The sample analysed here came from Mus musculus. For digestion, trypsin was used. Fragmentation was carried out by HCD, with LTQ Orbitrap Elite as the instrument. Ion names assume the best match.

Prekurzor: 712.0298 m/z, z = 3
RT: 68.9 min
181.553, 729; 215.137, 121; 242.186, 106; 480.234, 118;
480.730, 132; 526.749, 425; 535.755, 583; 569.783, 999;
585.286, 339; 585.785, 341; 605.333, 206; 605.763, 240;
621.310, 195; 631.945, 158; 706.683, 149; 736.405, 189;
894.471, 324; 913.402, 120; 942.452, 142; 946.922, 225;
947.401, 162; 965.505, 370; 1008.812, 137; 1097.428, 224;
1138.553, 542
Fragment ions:
ion	m/z
b9-18(2+)	526.749
b9(2+)	535.755
b10(2+)	585.286
b10(2+)+i	585.785
y6	736.405
y8	894.471
b8	942.452
y9	965.505
Assignment: RGHVFEESQVAGTPM[+15.9949]FVVK [90%]
PTMs: oxidation on M15; Elemental formula: C95H148N26O28S; Monoisotopic mass: 2133.0677 Da; Matched intensity: 37%; Bonds covered: 5 of 18; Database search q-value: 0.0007; Protein's organism: Mus musculus; Neutral mass: 2133.068 Da; Stretches of unproven order: R1-S8, G12-T13, P14-K19